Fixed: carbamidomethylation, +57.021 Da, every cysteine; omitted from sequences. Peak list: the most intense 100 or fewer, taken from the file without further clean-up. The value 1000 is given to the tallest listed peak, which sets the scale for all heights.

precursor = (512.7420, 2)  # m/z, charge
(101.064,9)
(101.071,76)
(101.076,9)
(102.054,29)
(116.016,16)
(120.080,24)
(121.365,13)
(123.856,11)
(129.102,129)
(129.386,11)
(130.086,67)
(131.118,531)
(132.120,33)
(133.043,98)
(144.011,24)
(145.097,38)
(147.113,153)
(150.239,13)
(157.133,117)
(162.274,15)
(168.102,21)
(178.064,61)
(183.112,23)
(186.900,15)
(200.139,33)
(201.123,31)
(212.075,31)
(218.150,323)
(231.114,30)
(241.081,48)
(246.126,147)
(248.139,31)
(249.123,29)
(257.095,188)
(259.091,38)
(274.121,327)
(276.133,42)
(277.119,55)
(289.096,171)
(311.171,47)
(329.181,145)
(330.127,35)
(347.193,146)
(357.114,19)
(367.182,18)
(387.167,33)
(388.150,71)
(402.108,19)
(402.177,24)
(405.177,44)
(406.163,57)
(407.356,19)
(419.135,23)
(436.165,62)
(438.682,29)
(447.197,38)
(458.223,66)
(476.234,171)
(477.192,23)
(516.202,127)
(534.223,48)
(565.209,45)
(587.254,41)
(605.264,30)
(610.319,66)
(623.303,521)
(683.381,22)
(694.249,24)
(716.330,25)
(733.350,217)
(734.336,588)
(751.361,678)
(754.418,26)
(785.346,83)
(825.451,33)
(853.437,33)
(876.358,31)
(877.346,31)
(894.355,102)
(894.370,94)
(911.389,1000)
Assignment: LCQFEEAK (secure)
Chemical formula: C44H69N11O15S; Theoretical neutral mass: 1023.4695 Da; Intensity explained: 74%; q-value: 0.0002
Ions assigned:
101.071,immonium Q
102.054,immonium E
120.080,immonium F
129.102,y(1)-H2O
130.086,y(1)-NH3
133.043,immonium C(cam)
147.113,y(1)
200.139,y(2)-H2O
201.123,y(2)-NH3
218.150,y(2)
241.081,internal EE-H2O
246.126,a(2)
248.139,internal QF-CO
249.123,internal FE-CO
259.091,internal EE
274.121,b(2)
276.133,internal QF
277.119,internal FE
289.096,internal CQ
329.181,y(3)-H2O
330.127,internal EEA
347.193,y(3)
367.182,y(6)-H2O++
387.167,internal QFE-H2O
388.150,internal FEE-H2O
402.177,b(3)
405.177,internal QFE
406.163,internal FEE
436.165,internal CQF
447.197,y(7)-H2O++
458.223,y(4)-H2O
476.234,y(4)
565.209,internal CQFE
623.303,y(5)
733.350,y(6)-H2O
734.336,y(6)-NH3
751.361,y(6)
894.370,y(7)-NH3
911.389,y(7)

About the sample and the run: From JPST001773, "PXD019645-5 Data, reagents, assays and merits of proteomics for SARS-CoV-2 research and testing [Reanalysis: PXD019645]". Cell lysate digested and fractionated offline (about 48 fractions); fractions analysed by LC-MS/MS on an Orbitrap Fusion Lumos, processed with MaxQuant. The peptides result from digestion with trypsin. Spectra from Orbitrap Fusion Lumos.